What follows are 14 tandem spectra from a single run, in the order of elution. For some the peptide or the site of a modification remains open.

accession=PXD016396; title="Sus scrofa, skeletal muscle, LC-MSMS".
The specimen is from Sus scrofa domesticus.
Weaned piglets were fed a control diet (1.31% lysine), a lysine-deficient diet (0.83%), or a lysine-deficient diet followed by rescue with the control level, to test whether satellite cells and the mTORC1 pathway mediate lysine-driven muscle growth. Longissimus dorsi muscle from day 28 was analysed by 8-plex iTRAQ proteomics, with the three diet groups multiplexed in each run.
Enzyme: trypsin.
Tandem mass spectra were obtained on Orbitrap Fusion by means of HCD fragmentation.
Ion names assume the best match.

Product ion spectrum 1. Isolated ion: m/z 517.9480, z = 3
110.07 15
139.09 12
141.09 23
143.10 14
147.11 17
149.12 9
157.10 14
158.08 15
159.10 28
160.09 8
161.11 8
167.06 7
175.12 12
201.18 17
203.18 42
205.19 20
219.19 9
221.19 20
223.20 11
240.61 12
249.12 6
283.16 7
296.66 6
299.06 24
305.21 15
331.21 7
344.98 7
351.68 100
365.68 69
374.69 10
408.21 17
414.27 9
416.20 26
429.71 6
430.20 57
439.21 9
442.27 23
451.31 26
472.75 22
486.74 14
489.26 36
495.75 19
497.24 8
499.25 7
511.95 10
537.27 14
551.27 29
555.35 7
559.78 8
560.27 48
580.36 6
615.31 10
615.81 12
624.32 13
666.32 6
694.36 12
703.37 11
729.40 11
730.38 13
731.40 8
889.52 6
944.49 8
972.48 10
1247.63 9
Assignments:
451.31  y1
580.36  y2
499.25  y5(2+)
442.27  b1
555.35  b2
430.20  b4(2+)
972.48  b5
486.74  b5(2+)
551.27  b6(2+)
414.27  a1
944.49  a5
511.95  precursor-H2O(3+)
110.07  imm H
Proposed sequence: (+304.21)-HIHELEK(+304.21), carrying a calcium ion in place of two protons (+37.947 Da) at an undetermined site
Confidence in the match: highly likely
Neutral mass: 1550.822 Da

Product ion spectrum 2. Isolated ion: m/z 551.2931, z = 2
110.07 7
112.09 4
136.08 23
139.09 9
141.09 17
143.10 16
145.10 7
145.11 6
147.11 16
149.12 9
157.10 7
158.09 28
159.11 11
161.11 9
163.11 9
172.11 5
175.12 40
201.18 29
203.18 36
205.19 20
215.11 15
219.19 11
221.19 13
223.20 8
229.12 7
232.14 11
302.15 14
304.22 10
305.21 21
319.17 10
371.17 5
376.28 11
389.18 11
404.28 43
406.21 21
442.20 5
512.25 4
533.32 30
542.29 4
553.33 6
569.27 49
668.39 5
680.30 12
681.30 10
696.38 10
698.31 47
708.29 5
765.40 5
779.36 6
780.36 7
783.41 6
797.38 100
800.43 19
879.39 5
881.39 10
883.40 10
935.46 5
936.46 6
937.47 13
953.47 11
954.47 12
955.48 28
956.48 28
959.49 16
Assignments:
175.12  y1
232.14  y2
319.17  y3
406.21  y4
569.27  y5
698.31  y6
404.28  b1
533.32  b2
696.38  b3
783.41  b4
158.09  y1-NH3
215.11  y2-NH3
302.15  y3-NH3
389.18  y4-NH3
680.30  y6-H2O
765.40  b4-H2O
376.28  a1
668.39  a3
542.29  precursor-H2O(2+)
112.09  imm R-NH3
136.08  imm Y
Proposed sequence: (+304.21)-VEYSSGR
Confidence in the match: almost certain
Neutral mass: 1100.572 Da
Order taken from the database: none

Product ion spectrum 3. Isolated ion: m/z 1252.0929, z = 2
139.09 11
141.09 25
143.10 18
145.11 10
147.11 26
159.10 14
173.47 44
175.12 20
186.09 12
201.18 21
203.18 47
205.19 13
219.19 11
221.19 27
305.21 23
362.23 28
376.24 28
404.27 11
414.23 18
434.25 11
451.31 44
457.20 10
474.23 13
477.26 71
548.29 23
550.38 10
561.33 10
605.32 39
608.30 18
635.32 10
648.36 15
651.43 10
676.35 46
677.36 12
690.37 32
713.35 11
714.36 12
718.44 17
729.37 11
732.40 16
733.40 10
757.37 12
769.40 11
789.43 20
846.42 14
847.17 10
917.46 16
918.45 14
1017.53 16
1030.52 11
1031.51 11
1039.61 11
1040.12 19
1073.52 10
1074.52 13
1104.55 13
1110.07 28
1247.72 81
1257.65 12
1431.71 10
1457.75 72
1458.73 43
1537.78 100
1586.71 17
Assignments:
175.12  y1
474.23  y4
1073.52  y10
1586.71  y16
362.23  b1
477.26  b2
548.29  b3
605.32  b4
676.35  b5
846.42  b7
917.46  b8
1030.52  b9
457.20  y4-NH3
648.36  a5
1074.52  y10 iso1
Proposed sequence: (+304.21)-GDAGAP(+15.99)GAP(+15.99)GSQGAP(+15.99)GLQGMP(+15.99)GER
Confidence in the match: less likely
Not ruled out: (+304.21)-GDAGAP(+15.99)GAP(+15.99)GSQGAPGLQGM(+15.99)P(+15.99)GER (less likely)
The site of the modification is ambiguous.
Neutral mass: 2502.171 Da

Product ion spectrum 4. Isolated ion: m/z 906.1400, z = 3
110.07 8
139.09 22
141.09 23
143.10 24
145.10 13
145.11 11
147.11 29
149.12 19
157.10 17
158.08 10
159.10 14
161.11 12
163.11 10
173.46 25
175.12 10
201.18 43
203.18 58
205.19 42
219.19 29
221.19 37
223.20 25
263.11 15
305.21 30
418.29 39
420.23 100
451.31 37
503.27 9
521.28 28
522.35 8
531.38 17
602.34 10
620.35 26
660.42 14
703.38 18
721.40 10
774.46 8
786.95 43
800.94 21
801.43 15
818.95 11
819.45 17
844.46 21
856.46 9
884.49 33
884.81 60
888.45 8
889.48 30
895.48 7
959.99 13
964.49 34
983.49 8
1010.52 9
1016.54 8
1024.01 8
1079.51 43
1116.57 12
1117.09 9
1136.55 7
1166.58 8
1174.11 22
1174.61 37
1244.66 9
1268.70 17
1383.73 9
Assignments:
451.31  y1
522.35  y2
818.95  y12(2+)
420.23  b1
521.28  b2
620.35  b3
721.40  b4
964.49  b6
1079.51  b7
1136.55  b8
895.48  b14(2+)
959.99  b15(2+)
1024.01  b16(2+)
786.95  y12-CH4SO(2+)
503.27  b2-H2O
602.34  b3-H2O
703.38  b4-H2O
819.45  y12(2+) iso1
Proposed sequence: (+304.21)-DTVTQDN(+0.98)GIRPSSLEQM(+15.99)AK(+304.21) via the M+1 peak
Confidence in the match: highly likely
Species: Sus scrofa
Neutral mass: 2715.398 Da (M+1 peak)
Order taken from the database: Q5-D6, I9-L14

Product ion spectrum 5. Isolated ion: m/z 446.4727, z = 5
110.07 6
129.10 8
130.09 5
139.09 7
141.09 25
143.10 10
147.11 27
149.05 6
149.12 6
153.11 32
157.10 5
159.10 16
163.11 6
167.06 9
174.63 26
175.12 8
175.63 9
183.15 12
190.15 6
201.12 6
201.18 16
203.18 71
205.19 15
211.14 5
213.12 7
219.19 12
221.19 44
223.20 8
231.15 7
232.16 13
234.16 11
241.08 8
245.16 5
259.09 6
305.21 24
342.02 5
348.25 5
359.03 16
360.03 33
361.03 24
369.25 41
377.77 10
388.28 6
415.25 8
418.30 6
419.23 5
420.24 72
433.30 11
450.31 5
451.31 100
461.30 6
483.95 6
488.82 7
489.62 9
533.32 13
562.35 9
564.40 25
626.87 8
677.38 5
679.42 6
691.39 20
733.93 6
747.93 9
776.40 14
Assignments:
451.31  y1
564.40  y2
488.82  y6(2+)
433.30  b1
562.35  b4(2+)
626.87  b5(2+)
691.39  b6(2+)
747.93  b7(2+)
Proposed sequence: (+304.21)-KK(+304.21)EEEELVALK(+304.21)
Confidence in the match: about even
Not ruled out: K(+304.21)K(+304.21)EEEELVALK(+304.21) (less likely)
The site of the modification is ambiguous.
Neutral mass: 2227.327 Da

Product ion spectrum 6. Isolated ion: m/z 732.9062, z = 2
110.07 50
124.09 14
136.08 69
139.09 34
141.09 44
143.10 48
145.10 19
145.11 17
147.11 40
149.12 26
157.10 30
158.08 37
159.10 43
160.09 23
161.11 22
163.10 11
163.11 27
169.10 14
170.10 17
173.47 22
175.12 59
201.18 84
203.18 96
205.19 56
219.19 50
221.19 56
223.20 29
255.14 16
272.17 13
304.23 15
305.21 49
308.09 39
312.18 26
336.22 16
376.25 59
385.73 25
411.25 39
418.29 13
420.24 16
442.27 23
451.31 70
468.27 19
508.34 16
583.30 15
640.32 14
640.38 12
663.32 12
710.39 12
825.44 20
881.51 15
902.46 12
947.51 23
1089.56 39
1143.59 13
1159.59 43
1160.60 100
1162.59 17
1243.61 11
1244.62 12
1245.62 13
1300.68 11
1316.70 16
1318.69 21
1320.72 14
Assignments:
175.12  y1
272.17  y2
640.38  y6
1089.56  y10
376.25  b1
825.44  b5
255.14  y2-NH3
312.18  y6-NH3(2+)
Proposed sequence: (+304.21)-ATSFNPSLAPR
Confidence in the match: more likely than not
Neutral mass: 1463.798 Da

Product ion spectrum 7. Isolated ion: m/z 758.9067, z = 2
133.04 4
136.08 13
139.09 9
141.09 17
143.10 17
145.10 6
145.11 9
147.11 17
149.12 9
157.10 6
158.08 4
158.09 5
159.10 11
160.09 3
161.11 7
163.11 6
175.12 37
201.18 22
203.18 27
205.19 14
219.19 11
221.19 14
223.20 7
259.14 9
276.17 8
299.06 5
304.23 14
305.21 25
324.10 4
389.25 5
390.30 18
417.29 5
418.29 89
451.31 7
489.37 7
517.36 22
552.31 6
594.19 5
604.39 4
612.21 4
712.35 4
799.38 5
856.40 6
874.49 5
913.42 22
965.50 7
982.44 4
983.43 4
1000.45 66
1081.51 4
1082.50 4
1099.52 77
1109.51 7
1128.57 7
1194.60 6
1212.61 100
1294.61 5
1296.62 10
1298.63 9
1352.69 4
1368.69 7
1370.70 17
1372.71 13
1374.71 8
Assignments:
175.12  y1
276.17  y2
389.25  y3
552.31  y4
799.38  y6
856.40  y7
913.42  y8
1000.45  y9
1099.52  y10
418.29  b1
517.36  b2
604.39  b3
965.50  b7
1128.57  b8
158.09  y1-NH3
259.14  y2-NH3
982.44  y9-H2O
983.43  y9-NH3
1081.51  y10-H2O
1082.50  y10-NH3
390.30  a1
489.37  a2
324.10  internal C(+57.02)Y
133.04  imm C(cam)
136.08  imm Y
Proposed sequence: (+304.21)-LVSGGSC(+57.02)YITR
Confidence in the match: almost certain
Neutral mass: 1515.799 Da
Order taken from the database: S6-C7

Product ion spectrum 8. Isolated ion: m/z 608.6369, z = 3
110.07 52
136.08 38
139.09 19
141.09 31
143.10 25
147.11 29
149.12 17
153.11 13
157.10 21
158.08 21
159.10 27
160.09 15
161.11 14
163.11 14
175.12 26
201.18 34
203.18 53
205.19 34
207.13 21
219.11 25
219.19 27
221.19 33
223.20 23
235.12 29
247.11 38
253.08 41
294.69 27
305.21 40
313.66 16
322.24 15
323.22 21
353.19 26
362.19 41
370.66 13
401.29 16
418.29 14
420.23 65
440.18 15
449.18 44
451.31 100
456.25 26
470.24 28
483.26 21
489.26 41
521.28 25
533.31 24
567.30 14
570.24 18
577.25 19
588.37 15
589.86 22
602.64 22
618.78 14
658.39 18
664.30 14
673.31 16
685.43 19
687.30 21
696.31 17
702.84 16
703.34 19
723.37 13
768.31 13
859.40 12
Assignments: -
Proposed sequence: none found
Neutral mass: 1822.889 Da

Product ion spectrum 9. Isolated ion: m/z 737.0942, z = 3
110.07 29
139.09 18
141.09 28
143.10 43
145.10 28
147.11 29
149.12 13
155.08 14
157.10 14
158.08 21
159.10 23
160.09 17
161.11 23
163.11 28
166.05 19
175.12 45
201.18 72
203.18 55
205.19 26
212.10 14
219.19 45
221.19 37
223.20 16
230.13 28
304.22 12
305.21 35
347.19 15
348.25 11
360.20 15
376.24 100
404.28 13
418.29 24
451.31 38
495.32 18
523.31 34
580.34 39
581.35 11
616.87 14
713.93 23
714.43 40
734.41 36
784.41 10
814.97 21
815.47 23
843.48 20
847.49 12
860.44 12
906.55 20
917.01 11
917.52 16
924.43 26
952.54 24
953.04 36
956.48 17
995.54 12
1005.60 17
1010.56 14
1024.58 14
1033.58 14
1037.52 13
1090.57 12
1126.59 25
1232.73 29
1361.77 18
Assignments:
175.12  y1
360.20  y3
906.55  y5
1005.60  y6
1232.73  y9
616.87  y9(2+)
1361.77  y10
814.97  y13(2+)
843.48  y14(2+)
917.01  y15(2+)
376.24  b1
523.31  b2
580.34  b3
734.41  b5
847.49  b6
1033.58  b8
1090.57  b9
348.25  a1
495.32  a2
212.10  internal GPG
815.47  y13(2+) iso1
917.52  y15(2+) iso1
Proposed sequence: (+304.21)-AFGPGLEGGLVNK(+304.21)ANR via the M+1 peak
Confidence in the match: almost certain
Neutral mass: 2208.261 Da (M+1 peak)
Order taken from the database: P4-G5, N12-K13, A14-N15

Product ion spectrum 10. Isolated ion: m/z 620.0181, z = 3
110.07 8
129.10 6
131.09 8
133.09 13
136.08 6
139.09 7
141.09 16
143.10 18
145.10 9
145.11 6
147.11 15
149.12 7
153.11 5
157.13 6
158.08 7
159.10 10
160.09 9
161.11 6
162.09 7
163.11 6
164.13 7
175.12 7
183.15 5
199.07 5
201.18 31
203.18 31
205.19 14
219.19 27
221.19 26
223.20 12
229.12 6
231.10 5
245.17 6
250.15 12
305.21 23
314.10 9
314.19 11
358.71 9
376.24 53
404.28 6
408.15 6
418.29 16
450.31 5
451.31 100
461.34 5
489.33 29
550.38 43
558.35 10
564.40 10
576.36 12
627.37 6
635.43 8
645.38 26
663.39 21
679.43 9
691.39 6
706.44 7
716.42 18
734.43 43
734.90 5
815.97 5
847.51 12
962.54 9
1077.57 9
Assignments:
451.31  y1
550.38  y2
679.43  y3
376.24  b1
489.33  b2
576.36  b3
663.39  b4
734.43  b5
847.51  b6
962.54  b7
1077.57  b8
558.35  b3-H2O
645.38  b4-H2O
716.42  b5-H2O
461.34  a2
706.44  a5
229.12  internal LD
231.10  internal TE
305.21  cleaved tag
Proposed sequence: (+304.21)-ALSSALDDTEVK(+304.21) via the M+1 peak
Confidence in the match: almost certain
Neutral mass: 1857.032 Da (M+1 peak)
Order taken from the database: none

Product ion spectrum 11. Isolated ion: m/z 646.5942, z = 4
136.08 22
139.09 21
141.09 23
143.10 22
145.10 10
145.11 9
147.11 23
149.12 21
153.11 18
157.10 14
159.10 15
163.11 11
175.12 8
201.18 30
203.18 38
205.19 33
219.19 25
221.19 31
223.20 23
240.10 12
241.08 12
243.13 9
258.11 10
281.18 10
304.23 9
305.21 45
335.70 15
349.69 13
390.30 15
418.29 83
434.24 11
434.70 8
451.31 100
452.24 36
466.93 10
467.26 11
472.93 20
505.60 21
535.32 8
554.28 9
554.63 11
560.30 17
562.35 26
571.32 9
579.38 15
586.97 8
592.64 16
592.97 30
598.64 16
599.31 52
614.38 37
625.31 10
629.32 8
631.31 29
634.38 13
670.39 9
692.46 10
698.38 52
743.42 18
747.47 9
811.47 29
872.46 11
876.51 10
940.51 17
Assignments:
451.31  y1
579.38  y2
692.46  y3
418.29  b1
562.35  y2-NH3
390.30  a1
Proposed sequence: (+304.21)-IPEGEK(+304.21)VDFDDIQK(+304.21) with a calcium ion in place of two protons (+37.947 Da); the site is not settled
Confidence in the match: about even
Neutral mass: 2582.348 Da

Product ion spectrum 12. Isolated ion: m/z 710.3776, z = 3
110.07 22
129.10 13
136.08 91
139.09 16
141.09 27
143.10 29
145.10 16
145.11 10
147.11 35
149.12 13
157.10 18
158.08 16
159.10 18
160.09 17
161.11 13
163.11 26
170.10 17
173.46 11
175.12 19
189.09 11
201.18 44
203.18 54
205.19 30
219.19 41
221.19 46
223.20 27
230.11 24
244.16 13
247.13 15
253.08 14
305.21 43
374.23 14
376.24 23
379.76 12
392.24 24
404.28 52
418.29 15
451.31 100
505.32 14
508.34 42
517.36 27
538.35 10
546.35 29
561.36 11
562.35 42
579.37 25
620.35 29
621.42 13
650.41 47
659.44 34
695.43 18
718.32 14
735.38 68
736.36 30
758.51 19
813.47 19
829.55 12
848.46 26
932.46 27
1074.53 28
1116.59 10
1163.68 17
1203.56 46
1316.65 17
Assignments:
451.31  y1
579.37  y2
650.41  y3
813.47  y4
392.24  b1
505.32  b2
620.35  b3
735.38  b4
848.46  b5
1074.53  b7
1203.56  b8
1316.65  b9
561.36  y2-H2O
562.35  y2-NH3
136.08  imm Y
Proposed sequence: (+304.21)-SIDDLED(-18.01)ELYAQK(+304.21)
Confidence in the match: about even
Not ruled out: (+304.21)-SIDDLE(-18.01)DELYAQK(+304.21) (less likely)
The site of the modification is ambiguous.
Neutral mass: 2128.111 Da

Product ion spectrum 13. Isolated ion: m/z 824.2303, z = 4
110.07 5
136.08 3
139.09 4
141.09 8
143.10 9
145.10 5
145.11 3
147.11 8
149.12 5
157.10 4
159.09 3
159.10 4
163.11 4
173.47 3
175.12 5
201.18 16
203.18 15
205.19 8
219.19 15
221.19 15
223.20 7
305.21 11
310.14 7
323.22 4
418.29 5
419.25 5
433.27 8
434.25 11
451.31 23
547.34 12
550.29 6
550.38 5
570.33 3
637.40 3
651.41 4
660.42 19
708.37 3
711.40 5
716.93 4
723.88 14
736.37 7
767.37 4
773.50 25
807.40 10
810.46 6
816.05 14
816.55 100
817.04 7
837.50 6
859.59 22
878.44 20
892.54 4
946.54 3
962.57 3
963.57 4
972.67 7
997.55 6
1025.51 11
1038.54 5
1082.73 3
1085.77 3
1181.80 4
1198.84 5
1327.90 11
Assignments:
175.12  y1
892.54  y5
810.46  y12(2+)
433.27  b1
570.33  b2
651.41  b6(2+)
716.93  b7(2+)
837.50  b9(2+)
110.07  imm H
Proposed sequence: (+304.21)-QHLK(+304.21)SVMLQIAATELEK(+304.21)EVGR via the M+1 peak
Confidence in the match: highly likely
Neutral mass: 3292.892 Da (M+1 peak)
Order taken from the database: L3-V6, L8-Q9, I10-E16, K17-G20

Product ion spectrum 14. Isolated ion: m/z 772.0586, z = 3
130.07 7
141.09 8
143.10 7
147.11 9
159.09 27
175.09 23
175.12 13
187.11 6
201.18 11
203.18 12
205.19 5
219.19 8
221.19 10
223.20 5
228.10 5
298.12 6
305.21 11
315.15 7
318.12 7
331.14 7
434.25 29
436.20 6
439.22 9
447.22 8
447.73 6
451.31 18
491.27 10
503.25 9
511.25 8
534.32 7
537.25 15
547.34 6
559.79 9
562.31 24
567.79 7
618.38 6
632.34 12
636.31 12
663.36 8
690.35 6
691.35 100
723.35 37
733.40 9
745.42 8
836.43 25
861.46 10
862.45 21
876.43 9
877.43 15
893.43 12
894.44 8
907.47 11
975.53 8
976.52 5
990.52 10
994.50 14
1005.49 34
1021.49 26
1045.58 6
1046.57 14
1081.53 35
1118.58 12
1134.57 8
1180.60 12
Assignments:
175.12  y1
436.20  y3
537.25  y4
636.31  y5
723.35  y6
836.43  y7
907.47  y8
994.50  y9
1081.53  y10
1180.60  y11
434.25  b1
491.27  b2
562.31  b3
691.35  b4
893.43  b5
1021.49  b6
1134.57  b7
318.12  y2-NH3
534.32  a3
663.36  a4
187.11  internal VS
331.14  internal W(+15.99)Q
159.09  imm W
Proposed sequence: (+304.21)-EGAEW(+15.99)QLVSSAISVTTC(+57.02)R
Confidence in the match: more likely than not
Neutral mass: 2313.154 Da